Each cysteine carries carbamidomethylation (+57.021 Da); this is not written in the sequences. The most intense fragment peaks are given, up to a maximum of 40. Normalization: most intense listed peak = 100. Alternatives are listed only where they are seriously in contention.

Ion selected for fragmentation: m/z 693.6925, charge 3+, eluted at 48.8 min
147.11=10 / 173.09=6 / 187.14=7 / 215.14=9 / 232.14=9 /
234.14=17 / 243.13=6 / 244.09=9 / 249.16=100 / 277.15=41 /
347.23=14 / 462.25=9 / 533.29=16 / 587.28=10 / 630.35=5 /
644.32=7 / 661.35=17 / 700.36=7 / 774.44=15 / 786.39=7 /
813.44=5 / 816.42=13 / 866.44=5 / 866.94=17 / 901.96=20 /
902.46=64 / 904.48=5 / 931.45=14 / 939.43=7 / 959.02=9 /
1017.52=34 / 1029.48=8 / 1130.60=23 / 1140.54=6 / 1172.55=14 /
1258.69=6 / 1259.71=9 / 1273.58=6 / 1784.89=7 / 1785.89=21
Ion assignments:
m/z 147.11: y1+
m/z 173.09: AT internal
m/z 215.14: EL-CO internal
m/z 234.14: y2+
m/z 243.13: EL internal
m/z 244.09: NE internal
m/z 249.16: a2+
m/z 277.15: b2+
m/z 347.23: y3+
m/z 462.25: y4+
m/z 533.29: y5+
m/z 644.32: y6-NH3+
m/z 661.35: y6+
m/z 774.44: y7+
m/z 866.44: y15++
m/z 901.96: y16++
m/z 931.45: b8-H2O+
m/z 1017.52: y9+
m/z 1130.60: y10+
m/z 1258.69: y11+
m/z 1784.89: y16-H2O+
m/z 1785.89: y16-NH3+
Suggested sequence: YLATNEEKINELQADLSK 0.99
Modified residues: none
Formula: C90H147N23O33
Share of listed intensity explained: 66%
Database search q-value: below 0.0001
Protein match: UBA domain-containing protein (SMACR_07551, A0A8S8ZZB0)
Species: Sordaria macrospora
Observed mass: 2078.056 Da
Stretches of unproven order: Y1-L2, T4-E7, N10-E11

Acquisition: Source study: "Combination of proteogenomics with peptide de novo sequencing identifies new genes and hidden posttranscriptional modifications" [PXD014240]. Origin (species): Sordaria macrospora. Experimental condition: strain: R19027 (wild type); genotype: wild type; genome: PRJNA391581; material: mycelium; time: 7 days; medium: BMM liquid medium; method: trypsin digestion, pH 8. The protease here was trypsin.